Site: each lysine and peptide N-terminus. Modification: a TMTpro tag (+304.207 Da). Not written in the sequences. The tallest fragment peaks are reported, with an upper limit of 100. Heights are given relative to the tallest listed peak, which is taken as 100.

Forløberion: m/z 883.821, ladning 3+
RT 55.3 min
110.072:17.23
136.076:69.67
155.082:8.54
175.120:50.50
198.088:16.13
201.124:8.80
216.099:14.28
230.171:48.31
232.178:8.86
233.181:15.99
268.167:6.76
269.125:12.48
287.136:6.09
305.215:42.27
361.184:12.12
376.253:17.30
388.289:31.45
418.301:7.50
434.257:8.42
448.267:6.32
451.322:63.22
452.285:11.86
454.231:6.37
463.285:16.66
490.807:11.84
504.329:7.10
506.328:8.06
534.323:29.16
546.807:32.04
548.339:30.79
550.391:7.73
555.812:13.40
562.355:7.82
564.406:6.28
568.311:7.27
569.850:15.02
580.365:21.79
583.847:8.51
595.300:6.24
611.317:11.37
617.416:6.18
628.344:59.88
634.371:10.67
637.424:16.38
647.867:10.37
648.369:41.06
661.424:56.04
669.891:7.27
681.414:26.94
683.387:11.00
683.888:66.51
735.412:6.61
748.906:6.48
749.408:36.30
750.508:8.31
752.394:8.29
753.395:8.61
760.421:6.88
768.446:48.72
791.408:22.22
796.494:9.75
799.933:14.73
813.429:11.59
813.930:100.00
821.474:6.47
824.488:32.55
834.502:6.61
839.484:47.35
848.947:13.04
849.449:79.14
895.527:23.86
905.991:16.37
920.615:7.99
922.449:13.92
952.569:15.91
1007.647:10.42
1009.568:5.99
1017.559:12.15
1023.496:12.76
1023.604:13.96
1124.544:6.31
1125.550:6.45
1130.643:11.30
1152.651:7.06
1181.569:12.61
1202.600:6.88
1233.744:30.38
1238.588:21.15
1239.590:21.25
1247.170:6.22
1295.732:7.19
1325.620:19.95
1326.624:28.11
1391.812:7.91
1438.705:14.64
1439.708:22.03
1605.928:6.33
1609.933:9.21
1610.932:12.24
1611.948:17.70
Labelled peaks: y1 +K (451.322), y2 +E (580.365), y3 +T (681.414), y4 +S (768.446), y5 +A (839.484), y6 +L (952.569), y7 +A (1023.604), y8 +E (1152.651), y13 3+ (595.300), b1 +E (434.257), b3 2+ +KN (490.807), b4 2+ +W (583.847), b5 +E (1295.732), b5 2+ (648.369), b6 2+ +A (683.888), b7 2+ +M (749.408), b8 2+ +E (813.930), b9 2+ +A (849.449), b10 2+ +L (905.991), y2-H2O (562.355), y5-H2O (821.474), y8-NH3 2+ (568.311), tag ion (305.215)
Peptide: EKNWEAMEALASTEK
Estimated confidence: 99%
Modified residues: only the fixed ones
Elemental formula: C98[13C]21H192N22[15N]6O36S
Share of listed intensity explained: 36%
Backbone bonds with an ion: 14 of 14
Observed mass: 2648.441 Da

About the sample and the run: This one is from Mus musculus. The study examines how protein solubility changes in mouse liver with age, profiling soluble and insoluble (insolubilome) protein fractions. Liver tissue fractions from mice of different ages were TMT 18-plex labelled, pooled and fractionated, so each run holds all conditions. Conditions of this sample: run type: fraction series; material: liver; fraction: 48. Proteins were subjected to digestion with trypsin. Fragmentation: HCD; instrument: Orbitrap Exploris 480.